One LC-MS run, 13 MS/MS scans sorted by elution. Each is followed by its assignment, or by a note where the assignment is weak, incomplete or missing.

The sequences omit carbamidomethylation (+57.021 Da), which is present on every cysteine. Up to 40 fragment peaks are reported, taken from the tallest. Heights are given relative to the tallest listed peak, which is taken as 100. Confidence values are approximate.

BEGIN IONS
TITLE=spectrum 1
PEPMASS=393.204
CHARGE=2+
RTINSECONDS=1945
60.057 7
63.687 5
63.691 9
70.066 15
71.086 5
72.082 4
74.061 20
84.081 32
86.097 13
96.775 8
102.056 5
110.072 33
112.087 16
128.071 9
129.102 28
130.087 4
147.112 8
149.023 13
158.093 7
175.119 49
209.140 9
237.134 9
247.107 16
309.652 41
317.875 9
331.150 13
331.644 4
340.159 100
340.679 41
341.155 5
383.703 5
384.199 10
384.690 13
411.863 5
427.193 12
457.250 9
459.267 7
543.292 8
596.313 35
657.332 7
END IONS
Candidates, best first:
#1 RDGPQGR: long shot, 35%
#2 something unlisted: likely, 65%
Identified fragments:
70.066 → imm P
112.087 → imm R-NH3
158.093 → y1-NH3
175.119 → y1
384.199 → precursor-H2O++
384.690 → precursor-NH3++
457.250 → y4

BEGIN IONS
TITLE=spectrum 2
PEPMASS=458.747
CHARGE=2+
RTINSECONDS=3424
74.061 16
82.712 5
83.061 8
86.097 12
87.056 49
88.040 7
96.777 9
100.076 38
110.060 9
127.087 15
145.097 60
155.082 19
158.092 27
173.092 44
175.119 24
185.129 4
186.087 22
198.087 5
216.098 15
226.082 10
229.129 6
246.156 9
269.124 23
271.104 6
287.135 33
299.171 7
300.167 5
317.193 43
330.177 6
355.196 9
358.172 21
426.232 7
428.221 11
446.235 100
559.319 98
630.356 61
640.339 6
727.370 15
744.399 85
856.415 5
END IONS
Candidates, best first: none found

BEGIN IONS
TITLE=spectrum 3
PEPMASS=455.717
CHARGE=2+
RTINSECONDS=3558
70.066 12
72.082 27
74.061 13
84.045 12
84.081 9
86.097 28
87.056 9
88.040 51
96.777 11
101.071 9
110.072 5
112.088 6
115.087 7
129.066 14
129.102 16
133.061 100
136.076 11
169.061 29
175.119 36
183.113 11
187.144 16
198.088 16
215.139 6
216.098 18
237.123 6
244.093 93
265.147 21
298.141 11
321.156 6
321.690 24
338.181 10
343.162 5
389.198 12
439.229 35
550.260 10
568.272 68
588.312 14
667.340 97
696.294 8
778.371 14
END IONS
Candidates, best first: no peptide assigned

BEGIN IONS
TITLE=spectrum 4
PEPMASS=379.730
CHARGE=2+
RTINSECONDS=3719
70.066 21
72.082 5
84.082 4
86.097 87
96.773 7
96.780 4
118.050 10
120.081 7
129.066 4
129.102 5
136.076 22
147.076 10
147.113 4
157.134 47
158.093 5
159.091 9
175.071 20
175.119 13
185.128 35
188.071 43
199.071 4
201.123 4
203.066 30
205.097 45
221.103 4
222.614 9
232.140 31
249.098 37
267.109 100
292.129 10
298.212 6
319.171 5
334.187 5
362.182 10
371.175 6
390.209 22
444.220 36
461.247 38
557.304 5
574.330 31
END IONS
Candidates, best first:
#1 ALLAASGR: very likely, 95%
Formula: C32H59N11O10
Cleavages seen: 6 of 7
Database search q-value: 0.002
Identified fragments:
86.097 → imm L/I
157.134 → a2
158.093 → y1-NH3
175.119 → y1
185.128 → b2
222.614 → y5-NH3++
232.140 → y2
298.212 → b3
319.171 → y3
390.209 → y4
444.220 → y5-NH3
461.247 → y5
557.304 → y6-NH3
574.330 → y6

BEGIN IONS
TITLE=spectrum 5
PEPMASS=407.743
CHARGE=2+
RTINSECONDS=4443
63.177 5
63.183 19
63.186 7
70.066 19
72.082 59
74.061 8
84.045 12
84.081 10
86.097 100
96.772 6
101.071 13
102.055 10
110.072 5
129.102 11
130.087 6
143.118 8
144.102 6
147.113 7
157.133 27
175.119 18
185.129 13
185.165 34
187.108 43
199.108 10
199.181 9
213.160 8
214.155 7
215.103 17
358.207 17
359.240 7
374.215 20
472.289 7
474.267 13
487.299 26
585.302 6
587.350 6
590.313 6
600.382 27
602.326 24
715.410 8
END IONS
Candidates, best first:
#1 VLDQLAR: very likely, 85%
#2 something unlisted: long shot, 15%
Formula: C35H63N11O11
Cleavages seen: 5 of 6
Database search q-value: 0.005
Identified fragments:
72.082 → imm V
84.045 → imm Q-NH3
86.097 → imm L/I
101.071 → imm Q
157.133 → internal LA-CO
175.119 → y1
185.129 → internal LA
185.165 → a2
213.160 → b2
358.207 → y6++
359.240 → y3
487.299 → y4
585.302 → y5-NH3
602.326 → y5
715.410 → y6

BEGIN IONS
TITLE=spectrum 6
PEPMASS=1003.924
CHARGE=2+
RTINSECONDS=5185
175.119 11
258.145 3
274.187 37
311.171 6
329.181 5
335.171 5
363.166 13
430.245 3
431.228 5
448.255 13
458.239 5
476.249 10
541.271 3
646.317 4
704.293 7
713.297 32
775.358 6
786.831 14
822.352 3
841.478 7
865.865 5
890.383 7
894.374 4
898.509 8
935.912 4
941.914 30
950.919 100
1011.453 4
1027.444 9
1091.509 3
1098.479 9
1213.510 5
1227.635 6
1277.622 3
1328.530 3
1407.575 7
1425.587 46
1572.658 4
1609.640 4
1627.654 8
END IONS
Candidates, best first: no confident match

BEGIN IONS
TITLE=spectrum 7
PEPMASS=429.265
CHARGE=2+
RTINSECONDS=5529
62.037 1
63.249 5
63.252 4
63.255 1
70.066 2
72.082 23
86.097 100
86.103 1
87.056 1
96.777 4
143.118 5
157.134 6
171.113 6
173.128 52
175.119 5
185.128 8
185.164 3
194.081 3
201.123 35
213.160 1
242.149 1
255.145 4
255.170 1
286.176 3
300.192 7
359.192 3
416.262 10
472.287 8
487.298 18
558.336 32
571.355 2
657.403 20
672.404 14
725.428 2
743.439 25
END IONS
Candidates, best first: no confident match

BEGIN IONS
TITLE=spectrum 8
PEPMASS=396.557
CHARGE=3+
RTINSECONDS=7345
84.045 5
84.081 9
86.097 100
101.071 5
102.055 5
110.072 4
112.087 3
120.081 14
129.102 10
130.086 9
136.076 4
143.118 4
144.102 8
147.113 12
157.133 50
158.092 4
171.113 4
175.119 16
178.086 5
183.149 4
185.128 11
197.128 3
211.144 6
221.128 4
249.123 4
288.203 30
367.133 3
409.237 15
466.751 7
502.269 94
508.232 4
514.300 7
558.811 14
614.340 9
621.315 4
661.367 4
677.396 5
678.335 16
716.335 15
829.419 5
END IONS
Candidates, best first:
#1 ALADRFPELR: near certain, 99%
Formula: C53H86N16O15
Cleavages seen: 8 of 9
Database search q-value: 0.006
Identified fragments:
84.045 → imm E-H2O
86.097 → imm L/I
102.055 → imm E
112.087 → imm R-NH3
120.081 → imm F
157.133 → a2
158.092 → y1-NH3
175.119 → y1
185.128 → b2
288.203 → y2
409.237 → y6++
466.751 → y7++
502.269 → y8++
514.300 → y4
558.811 → y9++
661.367 → y5

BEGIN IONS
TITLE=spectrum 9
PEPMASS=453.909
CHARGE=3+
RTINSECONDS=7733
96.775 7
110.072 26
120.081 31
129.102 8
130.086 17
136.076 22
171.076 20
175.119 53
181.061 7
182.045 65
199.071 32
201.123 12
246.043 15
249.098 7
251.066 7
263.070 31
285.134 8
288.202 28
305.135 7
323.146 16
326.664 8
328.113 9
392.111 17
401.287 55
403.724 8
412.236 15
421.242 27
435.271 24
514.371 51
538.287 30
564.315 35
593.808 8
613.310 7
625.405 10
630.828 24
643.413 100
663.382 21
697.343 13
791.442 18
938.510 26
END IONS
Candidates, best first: none found

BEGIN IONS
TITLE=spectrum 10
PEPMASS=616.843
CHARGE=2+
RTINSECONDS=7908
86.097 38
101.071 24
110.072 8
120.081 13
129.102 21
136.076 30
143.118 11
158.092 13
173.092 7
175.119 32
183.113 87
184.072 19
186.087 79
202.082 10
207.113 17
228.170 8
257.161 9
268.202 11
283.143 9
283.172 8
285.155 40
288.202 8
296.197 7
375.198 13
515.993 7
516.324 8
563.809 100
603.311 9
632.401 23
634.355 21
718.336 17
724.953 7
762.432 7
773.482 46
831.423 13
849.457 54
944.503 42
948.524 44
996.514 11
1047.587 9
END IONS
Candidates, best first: unidentified

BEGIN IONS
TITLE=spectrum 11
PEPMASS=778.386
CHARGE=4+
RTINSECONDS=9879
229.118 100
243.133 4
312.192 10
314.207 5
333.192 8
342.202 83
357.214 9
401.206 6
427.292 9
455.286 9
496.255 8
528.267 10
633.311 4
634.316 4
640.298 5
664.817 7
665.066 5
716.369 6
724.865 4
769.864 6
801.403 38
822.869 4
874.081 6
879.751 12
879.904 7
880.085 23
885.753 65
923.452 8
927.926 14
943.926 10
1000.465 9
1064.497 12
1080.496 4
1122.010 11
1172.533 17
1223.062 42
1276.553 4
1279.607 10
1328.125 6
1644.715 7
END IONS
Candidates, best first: unidentified

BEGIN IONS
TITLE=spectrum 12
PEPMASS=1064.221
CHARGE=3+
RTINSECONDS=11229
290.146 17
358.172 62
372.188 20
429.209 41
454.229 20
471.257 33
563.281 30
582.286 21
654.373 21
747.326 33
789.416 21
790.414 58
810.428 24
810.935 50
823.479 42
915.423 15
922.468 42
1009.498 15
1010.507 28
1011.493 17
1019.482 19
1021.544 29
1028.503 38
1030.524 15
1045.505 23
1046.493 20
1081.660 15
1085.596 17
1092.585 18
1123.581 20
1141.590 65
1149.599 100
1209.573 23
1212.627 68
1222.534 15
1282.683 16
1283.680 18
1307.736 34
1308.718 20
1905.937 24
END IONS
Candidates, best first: not identified

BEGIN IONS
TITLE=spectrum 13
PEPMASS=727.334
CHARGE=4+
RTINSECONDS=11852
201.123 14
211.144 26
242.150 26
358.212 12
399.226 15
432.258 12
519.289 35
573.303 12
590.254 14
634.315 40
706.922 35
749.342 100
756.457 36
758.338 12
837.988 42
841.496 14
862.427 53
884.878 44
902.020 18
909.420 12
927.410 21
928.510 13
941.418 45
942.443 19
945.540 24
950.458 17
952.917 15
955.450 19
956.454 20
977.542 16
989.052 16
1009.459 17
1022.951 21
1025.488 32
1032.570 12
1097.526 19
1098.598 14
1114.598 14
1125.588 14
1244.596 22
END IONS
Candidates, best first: not identified

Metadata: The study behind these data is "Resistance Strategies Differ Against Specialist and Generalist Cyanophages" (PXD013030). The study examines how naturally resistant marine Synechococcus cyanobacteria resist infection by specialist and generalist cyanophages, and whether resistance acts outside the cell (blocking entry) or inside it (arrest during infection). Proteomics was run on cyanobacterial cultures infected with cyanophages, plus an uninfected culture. Conditions of this sample: organism: Synechococcus; treatment: cyanophage infection. The proteins were cleaved with trypsin. Mass spectrometer Q Exactive, fragmentation HCD.